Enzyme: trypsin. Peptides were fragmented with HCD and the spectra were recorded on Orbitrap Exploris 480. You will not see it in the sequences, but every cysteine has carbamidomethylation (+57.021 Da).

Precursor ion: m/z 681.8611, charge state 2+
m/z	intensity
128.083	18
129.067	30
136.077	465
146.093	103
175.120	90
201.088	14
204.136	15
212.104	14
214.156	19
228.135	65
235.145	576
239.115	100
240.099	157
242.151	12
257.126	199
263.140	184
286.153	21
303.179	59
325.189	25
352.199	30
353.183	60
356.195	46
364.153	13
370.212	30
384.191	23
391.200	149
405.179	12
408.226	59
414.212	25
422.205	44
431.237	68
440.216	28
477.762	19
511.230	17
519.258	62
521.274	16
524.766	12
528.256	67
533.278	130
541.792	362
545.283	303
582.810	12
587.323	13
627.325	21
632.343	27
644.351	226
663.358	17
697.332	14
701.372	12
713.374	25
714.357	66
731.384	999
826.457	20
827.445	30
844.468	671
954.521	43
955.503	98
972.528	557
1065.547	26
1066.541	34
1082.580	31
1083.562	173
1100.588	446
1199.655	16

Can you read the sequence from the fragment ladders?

The neutral mass of the precursor (m/z 681.8611, 2+) is 1361.708 Da.

y ladder as read from the C-terminus, with water plus a proton (19.018) as the base:
y1 175.120: +156.102 = R
y2 303.179: +128.059 = Q
y3 431.237: +128.058 = Q
y4 545.283: +114.046 = N
y5 644.351: +99.068 = V
y6 731.384: +87.033 = S
y7 844.468: +113.084 = L/I
y8 972.528: +128.060 = Q
y9 1100.588: +128.060 = Q
y10 1199.655: +99.067 = V
Last y ion to whole peptide (MH+): 163.06 = Y

Series: b; read from: N-terminus; start: a proton (1.007):
b2 263.140: +262.133 = possibly V + Y
b3 391.200: +128.060 = Q
b4 519.258: +128.058 = Q
b5 632.343: +113.085 = L/I

The match is the peptide YVQQLSVNQQR. Its calculated mass is 1361.705 Da. The masses do not tell L from I, so that choice is not read from the ladders.

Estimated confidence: very strong
Annotation: 175.12 -> y1 | 303.18 -> y2 | 431.24 -> y3 | 545.28 -> y4 | 644.35 -> y5 | 731.38 -> y6 | 844.47 -> y7 | 972.53 -> y8 | 1100.59 -> y9 | 1199.66 -> y10 | 263.14 -> b2 | 391.20 -> b3 | 519.26 -> b4 | 632.34 -> b5 | 286.15 -> y2-NH3 | 414.21 -> y3-NH3 | 528.26 -> y4-NH3 | 627.33 -> y5-NH3 | 713.37 -> y6-H2O | 714.36 -> y6-NH3 | 826.46 -> y7-H2O | 827.45 -> y7-NH3 | 954.52 -> y8-H2O | 955.50 -> y8-NH3 | 477.76 -> y8-H2O²⁺ | 1082.58 -> y9-H2O | 1083.56 -> y9-NH3 | 541.79 -> y9-H2O²⁺ | 701.37 -> b6-H2O | 235.15 -> a2 | 214.16 -> internal QL-CO | 228.14 -> internal VQ | 242.15 -> internal QL | 257.13 -> internal QQ | 356.20 -> internal VQQ | 370.21 -> internal QQL | 136.08 -> immonium Y